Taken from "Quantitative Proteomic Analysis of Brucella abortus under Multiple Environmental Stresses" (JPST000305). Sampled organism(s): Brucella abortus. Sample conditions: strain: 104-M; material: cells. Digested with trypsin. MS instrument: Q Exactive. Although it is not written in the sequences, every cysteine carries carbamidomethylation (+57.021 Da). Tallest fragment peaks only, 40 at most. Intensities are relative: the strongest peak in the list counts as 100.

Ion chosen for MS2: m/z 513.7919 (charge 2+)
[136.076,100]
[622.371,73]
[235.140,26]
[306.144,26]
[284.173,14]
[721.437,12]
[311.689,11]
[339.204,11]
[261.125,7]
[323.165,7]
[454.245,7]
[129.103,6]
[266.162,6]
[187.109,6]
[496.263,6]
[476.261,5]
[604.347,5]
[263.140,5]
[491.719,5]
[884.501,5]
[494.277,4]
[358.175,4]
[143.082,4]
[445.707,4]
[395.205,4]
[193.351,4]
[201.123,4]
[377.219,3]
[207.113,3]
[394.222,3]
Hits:
- AAYVPLQHK, 0.99
Modifications: none; Formula: C48H75N13O12; Calculated monoisotopic mass: 1025.5658 Da; Precursor error: +3.3 ppm; Explained intensity: 75%; Taxon: Brucella abortus; Stretches of unproven order: P5-Q7, H8-K9
Marked peaks:
* 129.103 = y1-H2O
* 136.076 = imm(Y)
* 143.082 = b2
* 263.140 = YV internal
* 266.162 = y2-H2O
* 284.173 = y2
* 306.144 = b3
* 311.689 = y5²⁺
* 339.204 = PLQ internal
* 394.222 = y3-H2O
* 395.205 = y3-NH3
* 476.261 = PLQH internal
* 622.371 = y5
* 721.437 = y6
* 884.501 = y7